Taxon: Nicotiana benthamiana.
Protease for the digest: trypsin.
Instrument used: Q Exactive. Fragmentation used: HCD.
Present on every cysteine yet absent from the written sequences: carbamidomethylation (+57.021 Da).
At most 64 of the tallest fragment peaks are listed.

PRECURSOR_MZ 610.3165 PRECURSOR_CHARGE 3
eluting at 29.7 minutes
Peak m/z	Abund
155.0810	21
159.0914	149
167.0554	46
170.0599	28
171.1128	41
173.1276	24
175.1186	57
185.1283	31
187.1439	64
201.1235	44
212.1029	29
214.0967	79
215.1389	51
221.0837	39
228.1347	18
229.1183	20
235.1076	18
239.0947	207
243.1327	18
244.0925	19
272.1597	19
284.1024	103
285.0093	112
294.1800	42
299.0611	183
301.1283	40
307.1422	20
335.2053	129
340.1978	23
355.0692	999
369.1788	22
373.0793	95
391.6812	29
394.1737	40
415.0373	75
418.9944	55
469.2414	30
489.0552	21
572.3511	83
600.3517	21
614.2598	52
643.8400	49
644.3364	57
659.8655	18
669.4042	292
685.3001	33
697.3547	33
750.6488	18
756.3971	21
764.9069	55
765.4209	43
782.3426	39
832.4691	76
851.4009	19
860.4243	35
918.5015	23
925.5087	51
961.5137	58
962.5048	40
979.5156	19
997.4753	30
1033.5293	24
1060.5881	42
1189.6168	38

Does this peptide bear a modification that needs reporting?
None to report.

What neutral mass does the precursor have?
Computed: 1827.928 Da. Method: (m/z − 1.00728) × 3.

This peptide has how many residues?
Peptide length = 15 residues.

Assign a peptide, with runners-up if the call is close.
WNPNKEVEYPGQVLR [99%]

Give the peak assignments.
{"159.0914": "immonium W", "175.1186": "y1", "284.1024": "b2-17", "301.1283": "b2", "335.2053": "y6^2+", "340.1978": "int. PNK", "469.2414": "int. PNKE", "572.3511": "y5", "669.4042": "y6", "697.3547": "int. PNKEVE", "756.3971": "y13-17^2+", "764.9069": "y13^2+", "832.4691": "y7", "851.4009": "b7-17", "961.5137": "y8", "997.4753": "b8", "1060.5881": "y9", "1189.6168": "y10"}

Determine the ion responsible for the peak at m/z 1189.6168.
For m/z 1189.6168, the assignment is y10: the last 10 residues (EVEYPGQVLR), charge 1+.